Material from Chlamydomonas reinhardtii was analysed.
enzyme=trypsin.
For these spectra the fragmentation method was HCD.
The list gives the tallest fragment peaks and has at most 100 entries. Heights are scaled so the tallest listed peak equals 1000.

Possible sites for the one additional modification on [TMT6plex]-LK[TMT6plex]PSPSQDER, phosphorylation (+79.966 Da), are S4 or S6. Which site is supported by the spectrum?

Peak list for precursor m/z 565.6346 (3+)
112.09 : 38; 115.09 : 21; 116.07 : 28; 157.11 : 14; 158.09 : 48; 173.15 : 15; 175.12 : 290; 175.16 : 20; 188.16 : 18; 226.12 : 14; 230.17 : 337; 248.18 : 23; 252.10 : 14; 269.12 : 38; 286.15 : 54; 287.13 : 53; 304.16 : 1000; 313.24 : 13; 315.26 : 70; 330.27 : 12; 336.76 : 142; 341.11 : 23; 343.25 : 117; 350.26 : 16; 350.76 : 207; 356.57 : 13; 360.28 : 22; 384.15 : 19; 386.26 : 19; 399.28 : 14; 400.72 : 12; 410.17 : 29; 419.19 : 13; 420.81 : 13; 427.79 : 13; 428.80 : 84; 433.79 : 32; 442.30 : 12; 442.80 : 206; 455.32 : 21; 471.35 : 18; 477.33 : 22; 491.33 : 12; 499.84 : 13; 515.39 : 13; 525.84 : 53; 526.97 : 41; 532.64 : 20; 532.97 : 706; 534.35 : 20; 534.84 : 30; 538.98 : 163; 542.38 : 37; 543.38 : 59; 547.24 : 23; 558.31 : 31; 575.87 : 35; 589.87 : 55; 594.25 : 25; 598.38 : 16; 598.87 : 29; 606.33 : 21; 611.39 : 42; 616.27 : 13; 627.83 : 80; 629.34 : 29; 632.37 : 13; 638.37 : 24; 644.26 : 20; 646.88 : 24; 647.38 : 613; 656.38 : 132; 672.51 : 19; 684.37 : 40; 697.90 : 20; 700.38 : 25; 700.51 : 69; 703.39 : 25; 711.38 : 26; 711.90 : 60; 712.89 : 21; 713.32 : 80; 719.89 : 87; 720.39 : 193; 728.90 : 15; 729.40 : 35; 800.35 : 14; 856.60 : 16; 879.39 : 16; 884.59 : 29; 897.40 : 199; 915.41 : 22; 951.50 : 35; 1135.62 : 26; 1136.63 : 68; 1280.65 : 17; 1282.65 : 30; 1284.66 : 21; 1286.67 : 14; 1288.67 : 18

S6 accounts for b4^2 at 442.80, b5^2 at 491.33 and b4 at 884.59, which S4 cannot do. Modification site S6, peptide [TMT6plex]-LK[TMT6plex]PSPS[Phospho]QDER.

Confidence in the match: confident
Fragment annotation:
175.12 → y1
304.16 → y2
419.19 → y3
547.24 → y4
343.25 → b1
700.51 → b2
350.76 → b2^2
399.28 → b3^2
884.59 → b4
442.80 → b4^2
491.33 → b5^2
157.11 → y1-H2O
158.09 → y1-NH3
286.15 → y2-H2O
287.13 → y2-NH3
616.27 → y5-H3PO4
713.32 → y6-H3PO4
800.35 → y7-H3PO4
897.40 → y8-H3PO4
627.83 → y9-H3PO4^2
433.79 → b4-H2O^2
525.84 → b6-H3PO4^2
589.87 → b7-H3PO4^2
647.38 → b8-H3PO4^2
711.90 → b9-H3PO4^2
315.26 → a1
672.51 → a2
856.60 → a4
532.97 → p-H3PO4^3
455.32 → K[TMT6plex]P internal
112.09 → immonium R-NH3
230.17 → tag ion